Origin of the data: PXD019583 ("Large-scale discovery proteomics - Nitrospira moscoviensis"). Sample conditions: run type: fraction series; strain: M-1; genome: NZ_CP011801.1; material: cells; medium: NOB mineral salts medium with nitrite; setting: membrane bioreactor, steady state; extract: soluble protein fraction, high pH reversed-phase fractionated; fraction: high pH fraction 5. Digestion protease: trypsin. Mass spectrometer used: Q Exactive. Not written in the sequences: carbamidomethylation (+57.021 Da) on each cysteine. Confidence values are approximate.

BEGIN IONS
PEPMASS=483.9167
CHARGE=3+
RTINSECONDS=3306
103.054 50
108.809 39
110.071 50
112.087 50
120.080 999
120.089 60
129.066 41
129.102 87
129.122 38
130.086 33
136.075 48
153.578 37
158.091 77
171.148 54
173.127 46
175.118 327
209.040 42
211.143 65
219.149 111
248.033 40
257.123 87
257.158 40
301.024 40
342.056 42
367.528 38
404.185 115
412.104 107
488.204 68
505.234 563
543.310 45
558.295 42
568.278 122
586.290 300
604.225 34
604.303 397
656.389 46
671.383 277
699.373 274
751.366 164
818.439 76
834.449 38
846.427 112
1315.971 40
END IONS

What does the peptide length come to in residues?
13 residues in total.

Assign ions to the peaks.
175.118 y1; 404.185 y3; 505.234 y4; 604.303 y5; 751.366 y6; 586.290 b6; 699.373 b7; 158.091 y1-17; 488.204 y4-17; 568.278 b6-18; 558.295 a6; 671.383 a7; 112.087 imm R-17; 120.080 imm F

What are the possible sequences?
DRGIGSLFVTNDR
Conf.: firm, 99%

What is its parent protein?
CBS domain-containing protein (NITMOv2_1775, A0A0K2GB69), residues 32 to 44.

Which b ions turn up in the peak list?
b6 and b7.

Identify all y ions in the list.
y1, y3, y4, y5 and y6.